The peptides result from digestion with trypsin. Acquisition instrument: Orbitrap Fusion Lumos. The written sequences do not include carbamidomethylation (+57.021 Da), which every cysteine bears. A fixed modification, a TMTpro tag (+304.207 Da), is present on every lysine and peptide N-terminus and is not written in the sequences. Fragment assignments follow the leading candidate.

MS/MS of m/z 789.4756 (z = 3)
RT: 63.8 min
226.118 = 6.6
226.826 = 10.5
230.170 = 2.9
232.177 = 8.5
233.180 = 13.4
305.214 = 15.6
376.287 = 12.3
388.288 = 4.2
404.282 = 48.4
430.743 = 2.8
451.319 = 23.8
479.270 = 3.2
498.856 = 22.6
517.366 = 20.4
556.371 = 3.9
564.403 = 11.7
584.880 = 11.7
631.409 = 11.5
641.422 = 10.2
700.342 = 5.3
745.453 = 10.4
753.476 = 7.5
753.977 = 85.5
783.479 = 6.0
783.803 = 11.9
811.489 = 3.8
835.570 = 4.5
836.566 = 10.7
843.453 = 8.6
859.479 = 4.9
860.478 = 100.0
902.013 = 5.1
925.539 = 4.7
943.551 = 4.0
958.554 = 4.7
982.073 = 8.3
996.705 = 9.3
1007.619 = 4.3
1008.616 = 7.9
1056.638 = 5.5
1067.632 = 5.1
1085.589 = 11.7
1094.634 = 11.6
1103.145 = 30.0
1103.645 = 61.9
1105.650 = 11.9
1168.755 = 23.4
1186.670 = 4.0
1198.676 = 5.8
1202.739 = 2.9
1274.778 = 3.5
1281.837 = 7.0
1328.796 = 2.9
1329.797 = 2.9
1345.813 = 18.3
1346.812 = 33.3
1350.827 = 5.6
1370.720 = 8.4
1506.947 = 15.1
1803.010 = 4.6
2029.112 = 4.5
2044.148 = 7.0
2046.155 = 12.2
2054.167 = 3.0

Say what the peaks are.
451.319 (y1), 564.403 (y2), 996.705 (y3), 498.856 (y3^2), 556.371 (y4^2), 1168.755 (y5), 584.880 (y5^2), 1281.837 (y6), 641.422 (y6^2), 1506.947 (y8), 753.977 (y8^2), 811.489 (y9^2), 925.539 (y11^2), 982.073 (y12^2), 404.282 (b1), 517.366 (b2), 631.409 (b3), 745.453 (b4), 860.478 (b5), 1085.589 (b7), 1198.676 (b8), 1370.720 (b10), 1803.010 (b11), 902.013 (b11^2), 958.554 (b12^2), 843.453 (b5-NH3), 376.287 (a1), 783.479 (prec-H2O^3), 783.803 (prec-NH3^3), 226.118 (int PQ), 943.551 (int PQIGDK), 305.214 (whole tag)

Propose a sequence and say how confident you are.
- VINNDPQIGDKLK, probability 0.99

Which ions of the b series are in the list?
b1, b2, b3, b4, b5, b7, b8, b10, b11 and b12.

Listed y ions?
y1, y2, y3, y4, y5, y6, y8, y9, y11 and y12.